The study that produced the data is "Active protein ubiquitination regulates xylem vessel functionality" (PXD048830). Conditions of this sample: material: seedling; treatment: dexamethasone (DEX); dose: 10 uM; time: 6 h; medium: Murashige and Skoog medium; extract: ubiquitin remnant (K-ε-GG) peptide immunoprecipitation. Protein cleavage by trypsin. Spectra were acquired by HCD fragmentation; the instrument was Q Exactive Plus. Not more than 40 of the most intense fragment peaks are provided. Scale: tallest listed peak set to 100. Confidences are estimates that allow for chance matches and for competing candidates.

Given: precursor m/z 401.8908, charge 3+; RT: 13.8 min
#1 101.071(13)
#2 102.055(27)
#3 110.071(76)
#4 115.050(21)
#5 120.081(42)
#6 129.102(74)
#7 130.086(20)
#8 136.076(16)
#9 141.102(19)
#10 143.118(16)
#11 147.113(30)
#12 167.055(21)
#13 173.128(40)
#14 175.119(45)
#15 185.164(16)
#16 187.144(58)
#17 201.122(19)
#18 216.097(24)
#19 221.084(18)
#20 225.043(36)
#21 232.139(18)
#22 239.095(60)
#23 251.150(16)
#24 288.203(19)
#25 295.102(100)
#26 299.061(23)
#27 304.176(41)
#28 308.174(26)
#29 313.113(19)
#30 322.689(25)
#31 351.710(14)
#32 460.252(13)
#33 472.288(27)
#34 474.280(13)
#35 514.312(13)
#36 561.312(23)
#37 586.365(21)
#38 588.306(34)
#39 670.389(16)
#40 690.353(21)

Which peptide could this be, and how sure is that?
RFPIESK(+114.04)GR
Assignment confidence: very strong, 99%

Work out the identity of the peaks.
mz,ion
102.06,Imm-E
120.08,Imm-F
175.12,y1+
201.12,b3++
232.14,y2+
304.18,b2+
474.28,y3+
514.31,b4+
561.31,y4+
690.35,y5+

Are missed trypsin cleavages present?
1: after R1.

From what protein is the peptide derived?
Tobamovirus multiplication protein 1 (TOM1, Q9FEG2), residues 203 to 211.

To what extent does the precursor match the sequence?
The mass error is -1.2 ppm, as the calculated m/z is 401.8913.

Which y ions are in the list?
y1, y2, y3, y4 and y5.